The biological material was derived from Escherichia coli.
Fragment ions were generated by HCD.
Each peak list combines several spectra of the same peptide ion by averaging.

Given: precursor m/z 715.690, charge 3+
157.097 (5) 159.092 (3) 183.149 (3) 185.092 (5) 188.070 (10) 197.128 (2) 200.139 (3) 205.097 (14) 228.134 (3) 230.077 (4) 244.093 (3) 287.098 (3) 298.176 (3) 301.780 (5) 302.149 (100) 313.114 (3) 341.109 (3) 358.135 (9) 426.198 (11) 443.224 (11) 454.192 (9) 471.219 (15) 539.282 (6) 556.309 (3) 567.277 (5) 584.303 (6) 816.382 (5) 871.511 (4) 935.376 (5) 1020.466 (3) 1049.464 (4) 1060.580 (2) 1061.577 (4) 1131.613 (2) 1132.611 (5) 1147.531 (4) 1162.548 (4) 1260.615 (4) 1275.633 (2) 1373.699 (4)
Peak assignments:
ion	m/z
y1 +W	205.097
y2 +P	302.149
b3 +AGD	244.093
b4 +N	358.135
b5 +I	471.219
b6 +I	584.303
b15²⁺	816.382
b4-NH3	341.109
b5-NH3	454.192
b6-NH3	567.277
a5	443.224
a6	556.309
internal VP	197.128
internal NI-CO	200.139
internal NI	228.134
internal DN	230.077
internal GDN	287.098
immonium W	159.092
First choice: AGDNIIISQMEHHANIVPW
Match confidence: 0.90
Modifications: none; Monoisotopic mass: 2144.0473 Da; Intensity explained: 67%; Protein match: Cysteine desulfurase (sufS, P77444); Protein positions: 112-130; Order taken from the database: A1-D3, I7-N15, I16-V17